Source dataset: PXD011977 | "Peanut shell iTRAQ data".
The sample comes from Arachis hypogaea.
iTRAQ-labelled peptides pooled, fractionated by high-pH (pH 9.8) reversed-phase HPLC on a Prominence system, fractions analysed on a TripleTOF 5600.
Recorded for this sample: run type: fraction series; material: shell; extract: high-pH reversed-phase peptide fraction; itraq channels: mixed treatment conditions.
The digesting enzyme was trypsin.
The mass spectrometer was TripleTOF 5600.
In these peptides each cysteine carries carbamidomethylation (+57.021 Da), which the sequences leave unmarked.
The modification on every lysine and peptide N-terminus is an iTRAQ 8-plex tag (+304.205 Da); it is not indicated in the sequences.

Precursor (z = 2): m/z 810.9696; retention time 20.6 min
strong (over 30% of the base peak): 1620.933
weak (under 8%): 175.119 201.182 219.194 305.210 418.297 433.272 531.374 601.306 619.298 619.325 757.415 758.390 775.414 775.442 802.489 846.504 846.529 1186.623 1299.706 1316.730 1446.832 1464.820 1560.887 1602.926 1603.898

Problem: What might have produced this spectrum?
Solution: LITVDRPFAER, probability 99%

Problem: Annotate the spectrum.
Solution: {"175.119": "y1", "418.297": "b1", "531.374": "b2", "601.306": "y5-H2O", "619.325": "y5", "757.415": "y6-H2O", "758.390": "y6-NH3", "775.414": "y6", "846.529": "b5", "1186.623": "y10-NH3", "1446.832": "b10", "1620.933": "prec"}